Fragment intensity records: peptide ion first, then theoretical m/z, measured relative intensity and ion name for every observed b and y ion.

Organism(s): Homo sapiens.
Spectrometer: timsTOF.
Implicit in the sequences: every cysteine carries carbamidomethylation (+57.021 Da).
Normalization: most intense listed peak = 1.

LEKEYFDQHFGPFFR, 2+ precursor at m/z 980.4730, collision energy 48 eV
469.256=1.000 y3
566.309=0.702 y4
623.330=0.869 y5
770.398=0.738 y6
810.403=0.322 b6
1035.516=0.262 y8
1150.543=0.405 y9
1297.611=0.310 y10
1460.675=0.488 y11

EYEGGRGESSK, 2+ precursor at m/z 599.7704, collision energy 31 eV
234.145=1.000 y2
293.113=0.509 b2
321.177=0.851 y3
507.241=0.605 y5
777.385=0.509 y8
878.364=0.597 b8
906.428=0.684 y9
965.396=0.447 b9
1052.428=0.193 b10

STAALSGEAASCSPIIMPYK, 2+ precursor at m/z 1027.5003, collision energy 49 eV
331.161=0.527 b4
407.229=0.559 y3
531.277=1.000 b6
538.269=0.409 y4
651.353=0.803 y5
717.341=0.378 b8
764.438=0.079 y6
788.378=0.362 b9
861.490=0.496 y7
1193.510=0.071 b13
1195.585=0.378 y10

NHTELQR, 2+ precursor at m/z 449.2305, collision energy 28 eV
353.157=0.057 b3
416.262=0.253 y3
545.304=1.000 y4
595.283=0.456 b5
646.352=0.747 y5
783.411=0.449 y6

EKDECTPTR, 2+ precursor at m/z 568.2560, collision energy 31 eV
373.172=0.764 b3
373.219=1.000 y3
474.267=0.350 y4
634.298=0.516 y5
662.245=0.299 b5
763.340=0.274 y6
860.345=0.408 b7
878.367=0.758 y7
1006.462=0.312 y8

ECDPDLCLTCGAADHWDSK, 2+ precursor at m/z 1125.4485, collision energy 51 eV
405.107=0.559 b3
502.160=0.667 b4
535.251=0.473 y4
617.187=0.140 b5
672.310=1.000 y5
730.271=0.839 b6
787.337=0.452 y6
986.433=0.269 y9
1003.386=0.323 b8
1247.511=0.753 y11

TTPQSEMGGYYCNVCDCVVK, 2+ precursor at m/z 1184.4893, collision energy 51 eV
428.214=0.660 b4
505.280=0.773 y4
620.307=0.415 y5
644.289=1.000 b6
775.329=0.736 b7
780.338=0.566 y6
832.351=0.519 b8
889.372=0.868 b9
993.449=0.490 y8
1052.435=0.226 b10
1153.480=0.528 y9
1215.499=0.226 b11
1316.543=0.094 y10

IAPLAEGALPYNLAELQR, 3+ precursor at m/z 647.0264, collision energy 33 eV
416.262=0.386 y3
466.302=0.438 b5
545.304=0.254 y4
616.341=0.781 y5
652.366=0.219 b7
723.404=0.535 b8
836.488=0.377 b9
843.468=0.649 y7
1006.532=0.175 y8
1103.584=1.000 y9

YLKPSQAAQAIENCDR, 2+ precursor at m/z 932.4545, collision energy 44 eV
405.250=0.753 b3
564.219=0.111 y4
717.393=0.481 b6
859.467=0.370 b8
877.383=1.000 y7
1058.563=0.247 b10
1076.479=0.790 y9

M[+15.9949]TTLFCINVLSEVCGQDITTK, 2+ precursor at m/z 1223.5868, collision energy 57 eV
349.208=0.627 y3
350.138=0.664 b3
462.292=0.882 y4
463.222=0.409 b4
577.319=0.455 y5
610.291=0.345 b5
705.378=1.000 y6
762.399=0.300 y7
770.321=0.609 b6
883.405=0.218 b7
922.430=0.509 y8
997.448=0.482 b8
1021.498=0.209 y9
1209.601=0.236 b10
1237.573=0.409 y11
1350.657=0.536 y12

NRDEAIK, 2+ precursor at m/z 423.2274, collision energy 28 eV
271.151=0.183 b2
331.234=0.187 y3
386.178=0.102 b3
460.277=0.148 y4
515.221=0.641 b4
575.304=0.093 y5
586.258=1.000 b5
699.342=0.530 b6
731.405=0.100 y6

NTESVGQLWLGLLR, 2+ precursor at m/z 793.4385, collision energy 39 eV
345.140=0.309 b3
401.287=0.559 y3
432.173=0.448 b4
458.309=1.000 y4
531.241=0.419 b5
571.393=0.331 y5
588.262=0.434 b6
757.472=0.838 y6
829.405=0.485 b8
870.556=0.596 y7
998.615=0.331 y8
1055.636=0.544 y9
1154.704=0.382 y10
1241.736=0.250 y11